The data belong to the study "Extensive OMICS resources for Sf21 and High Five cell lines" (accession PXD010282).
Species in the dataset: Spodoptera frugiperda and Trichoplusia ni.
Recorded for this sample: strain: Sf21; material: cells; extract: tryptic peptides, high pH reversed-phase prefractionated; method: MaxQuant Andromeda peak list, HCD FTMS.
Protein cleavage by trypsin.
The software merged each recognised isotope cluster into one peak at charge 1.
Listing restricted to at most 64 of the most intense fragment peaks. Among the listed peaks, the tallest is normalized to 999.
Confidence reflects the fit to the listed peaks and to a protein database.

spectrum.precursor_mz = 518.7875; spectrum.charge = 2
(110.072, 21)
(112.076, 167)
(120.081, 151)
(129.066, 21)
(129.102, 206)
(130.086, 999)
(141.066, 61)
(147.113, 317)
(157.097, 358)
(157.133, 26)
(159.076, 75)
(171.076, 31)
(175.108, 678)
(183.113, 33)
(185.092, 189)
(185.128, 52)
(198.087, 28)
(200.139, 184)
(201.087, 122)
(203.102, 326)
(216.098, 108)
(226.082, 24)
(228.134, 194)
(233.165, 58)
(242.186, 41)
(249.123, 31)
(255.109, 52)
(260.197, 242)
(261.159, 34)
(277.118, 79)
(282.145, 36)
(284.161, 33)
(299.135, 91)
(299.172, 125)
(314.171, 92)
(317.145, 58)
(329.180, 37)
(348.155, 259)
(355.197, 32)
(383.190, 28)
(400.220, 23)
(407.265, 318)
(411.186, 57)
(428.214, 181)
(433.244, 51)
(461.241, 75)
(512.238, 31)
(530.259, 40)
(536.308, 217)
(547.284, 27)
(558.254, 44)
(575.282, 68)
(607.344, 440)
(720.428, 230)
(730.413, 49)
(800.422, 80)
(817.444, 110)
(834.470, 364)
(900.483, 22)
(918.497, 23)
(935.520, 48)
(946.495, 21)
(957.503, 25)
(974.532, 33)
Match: TTNLAEFLK
Posterior probability: 99%
Chemical formula: C47H77N11O15
Error: +0.4 ppm
Share of listed intensity explained: 82%
Backbone bonds with an ion: 8 of 8
Annotated peaks:
(110.072, 21) <none>
(112.076, 167) <none>
(120.081, 151) <immonium F>
(129.066, 21) <none>
(129.102, 206) <y1-H2O>
(130.086, 999) <y1-NH3>
(141.066, 61) <none>
(147.113, 317) <y1>
(157.097, 358) <none>
(157.133, 26) <internal LA-CO>
(159.076, 75) <none>
(171.076, 31) <none>
(175.108, 678) <a2>
(183.113, 33) <none>
(185.092, 189) <b2-H2O>
(185.128, 52) <internal LA>
(198.087, 28) <internal TN-H2O>
(200.139, 184) <internal NL-CO>
(201.087, 122) <internal AE>
(203.102, 326) <b2>
(216.098, 108) <internal TN>
(226.082, 24) <none>
(228.134, 194) <internal NL>
(233.165, 58) <internal FL-CO>
(242.186, 41) <y2-H2O>
(249.123, 31) <internal EF-CO>
(255.109, 52) <none>
(260.197, 242) <y2>
(261.159, 34) <internal FL>
(277.118, 79) <internal EF>
(282.145, 36) <none>
(284.161, 33) <none>
(299.135, 91) <b3-H2O>
(299.172, 125) <internal NLA>
(314.171, 92) <internal LAE>
(317.145, 58) <b3>
(329.180, 37) <internal TNL>
(348.155, 259) <internal AEF>
(355.197, 32) <none>
(383.190, 28) <none>
(400.220, 23) <internal TNLA>
(407.265, 318) <y3>
(411.186, 57) <none>
(428.214, 181) <internal NLAE>
(433.244, 51) <none>
(461.241, 75) <internal LAEF>
(512.238, 31) <none>
(530.259, 40) <none>
(536.308, 217) <y4>
(547.284, 27) <none>
(558.254, 44) <none>
(575.282, 68) <none>
(607.344, 440) <y5>
(720.428, 230) <y6>
(730.413, 49) <none>
(800.422, 80) <none>
(817.444, 110) <y7-NH3>
(834.470, 364) <y7>
(900.483, 22) <none>
(918.497, 23) <y8-NH3>
(935.520, 48) <y8>
(946.495, 21) <none>
(957.503, 25) <none>
(974.532, 33) <none>